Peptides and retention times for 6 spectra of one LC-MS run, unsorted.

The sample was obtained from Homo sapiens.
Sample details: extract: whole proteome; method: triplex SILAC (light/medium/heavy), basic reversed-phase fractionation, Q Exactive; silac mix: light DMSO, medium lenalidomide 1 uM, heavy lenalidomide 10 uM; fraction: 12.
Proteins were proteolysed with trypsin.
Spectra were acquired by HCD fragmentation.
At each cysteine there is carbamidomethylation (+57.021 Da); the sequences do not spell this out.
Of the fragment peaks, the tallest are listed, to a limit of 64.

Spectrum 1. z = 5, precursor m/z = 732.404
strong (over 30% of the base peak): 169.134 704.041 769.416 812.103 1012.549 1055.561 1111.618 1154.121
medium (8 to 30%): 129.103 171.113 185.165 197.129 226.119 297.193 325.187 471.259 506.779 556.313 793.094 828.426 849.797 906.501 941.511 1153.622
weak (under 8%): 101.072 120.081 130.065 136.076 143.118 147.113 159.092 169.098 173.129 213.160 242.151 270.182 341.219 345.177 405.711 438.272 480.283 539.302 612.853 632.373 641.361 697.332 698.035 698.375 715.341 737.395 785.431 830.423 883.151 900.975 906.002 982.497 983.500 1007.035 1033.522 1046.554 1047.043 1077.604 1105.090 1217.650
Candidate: KTDPWSLLAVLGAPVPSDLQAQRHPTTGQILGYK, 99%
What each peak is: {"147.11": "y1 +K", "480.28": "y4 +LGY", "1077.60": "y10", "539.30": "y10++", "785.43": "y14++", "906.00": "y16++ +LQ", "1007.04": "y18++ +SD", "1055.56": "y19++ +P", "704.04": "y19+++", "1105.09": "y20++ +V", "1153.62": "y21++ +P", "769.42": "y21+++", "793.09": "y22+++ +A", "1217.65": "y23++ +G", "812.10": "y23+++", "849.80": "y24+++ +L", "906.50": "y26+++ +AV", "345.18": "b3 +KTD", "715.34": "b6 +PWS", "828.43": "b7 +L", "941.51": "b8 +L", "471.26": "b8++", "1012.55": "b9 +A", "506.78": "b9++", "1111.62": "b10 +V", "556.31": "b10++", "612.85": "b11++ +L", "641.36": "b12++ +G", "129.10": "y1-H2O", "1046.55": "y19-H2O++", "1047.04": "y19-NH3++", "697.33": "b6-H2O", "405.71": "b7-H2O++", "143.12": "internal AV-CO", "169.10": "internal AP", "169.13": "internal PV-CO", "171.11": "internal AV", "185.17": "internal VL-CO", "197.13": "internal PV", "213.16": "internal VL", "226.12": "internal GAP", "242.15": "internal LQ", "270.18": "internal VLG", "325.19": "internal GAPV", "341.22": "internal AVLG", "101.07": "immonium Q", "136.08": "immonium Y", "159.09": "immonium W", "1154.12": "y21++ isotope"}
RT (min): 91.5

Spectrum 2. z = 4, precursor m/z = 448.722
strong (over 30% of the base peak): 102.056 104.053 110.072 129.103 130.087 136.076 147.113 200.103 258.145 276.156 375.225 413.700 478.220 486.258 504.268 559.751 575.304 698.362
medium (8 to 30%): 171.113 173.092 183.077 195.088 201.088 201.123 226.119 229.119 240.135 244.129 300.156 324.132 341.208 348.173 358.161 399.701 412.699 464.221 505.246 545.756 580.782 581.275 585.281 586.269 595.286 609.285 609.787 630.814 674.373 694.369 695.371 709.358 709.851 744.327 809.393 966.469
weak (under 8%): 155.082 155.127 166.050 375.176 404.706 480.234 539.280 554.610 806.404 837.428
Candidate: MDKSAVGHEYVAEVEK, 99%
What each peak is: {"147.11": "y1 +K", "276.16": "y2 +E", "375.23": "y3 +V", "504.27": "y4 +E", "575.30": "y5 +A", "674.37": "y6 +V", "837.43": "y7 +Y", "580.78": "y10++ +GHE", "709.36": "y13++ +SAV", "413.70": "b8++", "478.22": "b9++ +E", "559.75": "b10++ +Y", "609.29": "b11++ +V", "129.10": "y1-H2O", "130.09": "y1-NH3", "258.15": "y2-H2O", "486.26": "y4-H2O", "171.11": "internal AV", "173.09": "internal AE-CO", "183.08": "internal AE-H2O", "195.09": "internal GH", "201.09": "internal AE", "201.12": "internal EV-CO", "229.12": "internal EV", "244.13": "internal DK", "300.16": "internal VAE", "324.13": "internal GHE", "358.16": "internal EVE", "102.06": "immonium E", "104.05": "immonium M", "110.07": "immonium H", "136.08": "immonium Y", "609.79": "b11++ isotope"}
RT (min): 33.3

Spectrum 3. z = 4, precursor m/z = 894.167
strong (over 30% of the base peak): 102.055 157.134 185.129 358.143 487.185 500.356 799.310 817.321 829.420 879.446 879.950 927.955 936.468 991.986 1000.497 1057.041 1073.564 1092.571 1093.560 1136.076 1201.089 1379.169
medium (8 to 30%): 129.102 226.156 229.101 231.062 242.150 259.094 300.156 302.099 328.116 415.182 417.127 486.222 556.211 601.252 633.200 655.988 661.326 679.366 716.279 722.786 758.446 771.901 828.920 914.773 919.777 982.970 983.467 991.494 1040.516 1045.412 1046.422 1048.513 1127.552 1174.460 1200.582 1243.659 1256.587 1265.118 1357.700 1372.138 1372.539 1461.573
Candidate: LADDADDTPMEESALQNTNNANGIWEEEPKKK, 99%
What each peak is: {"500.36": "y4", "758.45": "y6 +EE", "1073.56": "y8 +WE", "1243.66": "y10 +GI", "1357.70": "y11 +N", "679.37": "y11++", "771.90": "y13++ +NA", "828.92": "y14++ +N", "879.45": "y15++ +T", "936.47": "y16++ +N", "1000.50": "y17++ +Q", "1057.04": "y18++ +L", "1136.08": "y20++ +SA", "1265.12": "y22++ +EE", "1379.17": "y24++ +PM", "919.78": "y24+++", "185.13": "b2 +LA", "300.16": "b3 +D", "415.18": "b4 +D", "486.22": "b5 +A", "601.25": "b6 +D", "716.28": "b7 +D", "817.32": "b8 +T", "1045.41": "b10 +PM", "1174.46": "b11 +E", "1461.57": "b14 +ESA", "129.10": "y1-H2O", "927.96": "y16-NH3++", "991.49": "y17-H2O++", "991.99": "y17-NH3++", "1127.55": "y20-NH3++", "799.31": "b8-H2O", "157.13": "a2", "226.16": "internal PK", "229.10": "internal PM", "231.06": "internal DD", "242.15": "internal LQ", "259.09": "internal EE", "302.10": "internal ADD", "358.14": "internal PME", "417.13": "internal DDAD", "487.19": "internal PMEE", "102.06": "immonium E", "879.95": "y15++ isotope", "1046.42": "b10 isotope"}
RT (min): 57.3

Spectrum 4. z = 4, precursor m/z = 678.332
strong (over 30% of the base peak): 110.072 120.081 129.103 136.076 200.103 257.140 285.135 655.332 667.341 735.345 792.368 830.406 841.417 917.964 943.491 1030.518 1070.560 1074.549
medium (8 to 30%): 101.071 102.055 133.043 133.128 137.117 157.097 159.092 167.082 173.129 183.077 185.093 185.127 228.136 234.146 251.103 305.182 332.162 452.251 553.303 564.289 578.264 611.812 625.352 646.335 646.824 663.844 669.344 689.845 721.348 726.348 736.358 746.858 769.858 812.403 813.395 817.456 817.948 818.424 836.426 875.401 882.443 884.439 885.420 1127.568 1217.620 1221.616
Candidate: YSVKPEHPNLGSCNPSLYNTFASK, 99%
What each peak is: {"234.15": "y2 +SK", "305.18": "y3 +A", "452.25": "y4 +F", "553.30": "y5 +T", "667.34": "y6 +N", "830.41": "y7 +Y", "943.49": "y8 +L", "1030.52": "y9 +S", "1127.57": "y10 +P", "564.29": "y10++", "251.10": "b2 +YS", "841.42": "b7", "611.81": "b11++", "655.33": "b12++ +S", "735.35": "b13++ +C", "792.37": "b14++ +N", "129.10": "y1-H2O", "812.40": "y7-H2O", "332.16": "b3-H2O", "646.34": "b12-H2O++", "646.82": "b12-NH3++", "726.35": "b13-H2O++", "875.40": "b16-H2O++", "157.10": "internal PS-CO", "167.08": "internal PS-H2O", "185.09": "internal PS", "228.14": "internal NL", "102.06": "immonium E", "110.07": "immonium H", "120.08": "immonium F", "133.04": "immonium C(cam)", "136.08": "immonium Y"}
RT (min): 53.1

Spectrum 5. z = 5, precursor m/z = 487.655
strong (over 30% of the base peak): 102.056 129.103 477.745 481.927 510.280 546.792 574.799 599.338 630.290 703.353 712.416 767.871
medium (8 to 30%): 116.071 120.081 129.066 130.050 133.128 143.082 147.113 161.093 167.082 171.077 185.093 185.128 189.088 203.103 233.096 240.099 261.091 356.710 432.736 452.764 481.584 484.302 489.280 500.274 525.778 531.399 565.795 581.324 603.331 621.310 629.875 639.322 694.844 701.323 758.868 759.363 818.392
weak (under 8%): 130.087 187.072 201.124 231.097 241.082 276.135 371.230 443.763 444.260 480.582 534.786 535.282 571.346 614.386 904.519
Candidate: KLEEVLSTEGAEEN(deam)GNSDKKKK, 99%
What each peak is: {"147.11": "y1 +K", "531.40": "y4 +KKK", "904.52": "y8", "452.76": "y8++", "510.28": "y9++ +N(deam)", "574.80": "y10++ +E", "639.32": "y11++ +E", "703.35": "y13++ +GA", "767.87": "y14++ +E", "818.39": "y15++ +T", "371.23": "b3 +KLE", "500.27": "b4 +E", "599.34": "b5 +V", "712.42": "b6 +L", "356.71": "b6++", "129.10": "y1-H2O", "130.09": "y1-NH3", "443.76": "y8-H2O++", "565.80": "y10-H2O++", "694.84": "y13-NH3++", "758.87": "y14-H2O++", "759.36": "y14-NH3++", "581.32": "b5-H2O", "534.79": "b10-H2O++", "535.28": "b10-NH3++", "571.35": "a5", "129.07": "internal GA", "161.09": "internal ST-CO", "171.08": "internal ST-H2O", "187.07": "internal EG", "189.09": "internal ST", "201.12": "internal LS", "203.10": "internal TE-CO", "231.10": "internal TE", "102.06": "immonium E", "444.26": "y8-H2O++ isotope"}
RT (min): 24.2

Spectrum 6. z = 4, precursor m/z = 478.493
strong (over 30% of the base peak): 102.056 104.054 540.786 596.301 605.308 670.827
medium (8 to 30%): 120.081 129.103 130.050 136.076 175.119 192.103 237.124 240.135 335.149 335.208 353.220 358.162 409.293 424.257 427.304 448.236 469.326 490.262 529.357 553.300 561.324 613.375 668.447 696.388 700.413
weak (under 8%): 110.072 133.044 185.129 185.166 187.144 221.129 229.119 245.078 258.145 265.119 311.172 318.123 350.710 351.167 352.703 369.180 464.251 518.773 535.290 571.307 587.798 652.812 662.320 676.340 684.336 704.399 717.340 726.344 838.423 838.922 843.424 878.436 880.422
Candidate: EKLAEMETFRDILCR, 99%
What each peak is: {"175.12": "y1 +R", "335.15": "y2 +C", "448.24": "y3 +L", "561.32": "y4 +I", "676.34": "y5 +D", "490.26": "y7++ +FR", "540.79": "y8++ +T", "605.31": "y9++ +E", "670.83": "y10++ +M", "258.15": "b2 +EK", "571.31": "b5 +LAE", "318.12": "y2-NH3", "596.30": "y9-H2O++", "662.32": "y10-NH3++", "726.34": "y11-H2O++", "240.14": "b2-H2O", "353.22": "b3-H2O", "424.26": "b4-H2O", "553.30": "b5-H2O", "684.34": "b6-H2O", "102.06": "a1", "185.13": "internal LA", "229.12": "internal DI", "104.05": "immonium M", "120.08": "immonium F", "133.04": "immonium C(cam)"}
RT (min): 66.8